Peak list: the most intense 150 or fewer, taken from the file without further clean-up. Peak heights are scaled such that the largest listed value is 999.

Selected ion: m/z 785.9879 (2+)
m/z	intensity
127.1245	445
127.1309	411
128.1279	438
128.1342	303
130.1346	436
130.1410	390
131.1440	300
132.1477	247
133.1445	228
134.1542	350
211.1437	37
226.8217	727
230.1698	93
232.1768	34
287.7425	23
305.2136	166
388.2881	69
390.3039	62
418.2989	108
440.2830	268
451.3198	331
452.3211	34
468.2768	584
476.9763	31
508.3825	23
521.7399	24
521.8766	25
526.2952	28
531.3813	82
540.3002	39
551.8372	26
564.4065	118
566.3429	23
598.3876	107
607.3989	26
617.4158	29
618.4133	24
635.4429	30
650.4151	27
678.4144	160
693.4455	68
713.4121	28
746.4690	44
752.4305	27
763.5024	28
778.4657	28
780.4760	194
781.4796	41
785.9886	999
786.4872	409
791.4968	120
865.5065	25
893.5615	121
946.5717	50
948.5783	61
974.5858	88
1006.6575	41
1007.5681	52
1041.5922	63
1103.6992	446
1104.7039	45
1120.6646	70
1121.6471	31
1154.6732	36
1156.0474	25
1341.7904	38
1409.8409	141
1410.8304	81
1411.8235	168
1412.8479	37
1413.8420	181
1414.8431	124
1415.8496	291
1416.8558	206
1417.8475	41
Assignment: [TMTpro]-YPLISELK[TMTpro] [secure, 99%]
Share of listed intensity explained: 70%; Backbone bonds with an ion: 6 of 7; Precursor neutral mass: 1569.961 Da
Ion assignments: y1 451.3198 | y2 564.4065 | y3 693.4455 | y4 780.4760 | y5 893.5615 | y7 1103.6992 | b1 468.2768 | b3 678.4144 | b4 791.4968 | b6 1007.5681 | b7 1120.6646 | a1 440.2830 | a3 650.4151 | a4 763.5024 | precursor^2 785.9886 | PL internal 211.1437 | PLISE internal 540.3002 | whole tag 305.2136 | tag reporter 127.1245 | tag reporter 127.1309 | tag reporter 128.1279 | tag reporter 128.1342 | tag reporter 130.1346 | tag reporter 130.1410 | tag reporter 131.1440 | tag reporter 132.1477 | tag reporter 133.1445 | tag reporter 134.1542 | y1 13C 452.3211 | y4 13C 781.4796 | precursor^2 13C 786.4872 | y7 13C 1104.7039

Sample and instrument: Enzyme: trypsin. Acquisition was done on Orbitrap Fusion Lumos.